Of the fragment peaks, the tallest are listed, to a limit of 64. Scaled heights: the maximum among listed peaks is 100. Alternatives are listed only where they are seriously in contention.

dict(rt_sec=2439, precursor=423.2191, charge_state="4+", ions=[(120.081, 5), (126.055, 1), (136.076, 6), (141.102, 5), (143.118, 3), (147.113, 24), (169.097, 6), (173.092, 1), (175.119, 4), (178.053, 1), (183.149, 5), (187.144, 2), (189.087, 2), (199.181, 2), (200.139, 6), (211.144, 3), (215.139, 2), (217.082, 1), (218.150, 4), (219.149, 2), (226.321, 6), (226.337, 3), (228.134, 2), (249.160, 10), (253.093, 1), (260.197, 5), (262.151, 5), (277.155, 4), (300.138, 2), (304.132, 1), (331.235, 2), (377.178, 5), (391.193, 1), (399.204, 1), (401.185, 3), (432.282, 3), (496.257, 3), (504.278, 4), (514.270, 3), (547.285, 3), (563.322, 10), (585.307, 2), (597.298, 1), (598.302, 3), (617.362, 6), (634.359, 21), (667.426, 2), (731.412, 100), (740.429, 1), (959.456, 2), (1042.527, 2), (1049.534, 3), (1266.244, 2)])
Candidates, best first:
* STHGGKIDYIAGLDSR | 0.90
PTMs: none; Calculated monoisotopic mass: 1688.8482 Da; Bonds covered: 6 of 15; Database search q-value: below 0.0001; Measured neutral mass: 1688.847 Da
Identified fragments:
- 175.119: y1
- 262.151: y2
- 377.178: y3
- 547.285: y5
- 731.412: y7
- 189.087: b2
- 959.456: b9
- 249.160: internal YI-28
- 277.155: internal YI
- 136.076: immonium Y
Further peaks fit a co-eluting peptide: IPAMTIAK (2+), giving y1 147.113, b2 211.144, y2 218.150, y3 331.235, y4 432.282, b5 514.270, y5 563.322, y6 634.359

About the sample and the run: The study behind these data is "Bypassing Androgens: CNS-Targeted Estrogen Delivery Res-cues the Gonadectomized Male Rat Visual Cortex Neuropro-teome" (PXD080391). Derived from Rattus norvegicus. The sample: strain: Brown Norway; material: visual cortex; treatment: orchiectomy. The proteins underwent trypsin digestion. The measurements were made on Orbitrap Exploris 480.